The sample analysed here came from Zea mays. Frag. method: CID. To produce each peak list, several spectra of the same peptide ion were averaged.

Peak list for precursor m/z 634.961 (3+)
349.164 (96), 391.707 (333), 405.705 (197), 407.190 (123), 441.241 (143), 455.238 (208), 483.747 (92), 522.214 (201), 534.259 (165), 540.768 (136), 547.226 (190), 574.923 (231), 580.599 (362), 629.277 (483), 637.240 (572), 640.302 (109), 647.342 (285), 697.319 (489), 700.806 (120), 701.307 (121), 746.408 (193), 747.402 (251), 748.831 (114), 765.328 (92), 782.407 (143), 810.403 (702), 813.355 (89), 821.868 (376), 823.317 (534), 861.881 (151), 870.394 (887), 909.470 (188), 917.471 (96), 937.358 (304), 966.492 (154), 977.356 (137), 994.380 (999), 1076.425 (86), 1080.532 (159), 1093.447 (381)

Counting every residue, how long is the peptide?
A total of 16 residues.

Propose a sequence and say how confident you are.
YPIEHGIVGNWDDMEK, 99%

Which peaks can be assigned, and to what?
{"b6^2": 349.16, "b7^2": 405.71, "y3": 407.19, "b8^2": 455.24, "b9^2": 483.75, "y4": 522.21, "int(PIEHG)": 534.26, "b10^2": 540.77, "y9^2": 547.23, "y15^3": 580.60, "precursor-17^3": 629.28, "y5": 637.24, "b5": 640.30, "int(PIEHGI)": 647.34, "b6": 697.32, "y12^2": 700.81, "y12^2 iso1": 701.31, "b13^2": 748.83, "y13^2": 765.33, "a7": 782.41, "b7": 810.40, "y14-17^2": 813.36, "y14^2": 821.87, "y6": 823.32, "y15-17^2": 861.88, "y15^2": 870.39, "b8": 909.47, "y7": 937.36, "b9": 966.49, "y8-17": 977.36, "y8": 994.38, "y9-17": 1076.43, "b10": 1080.53, "y9": 1093.45}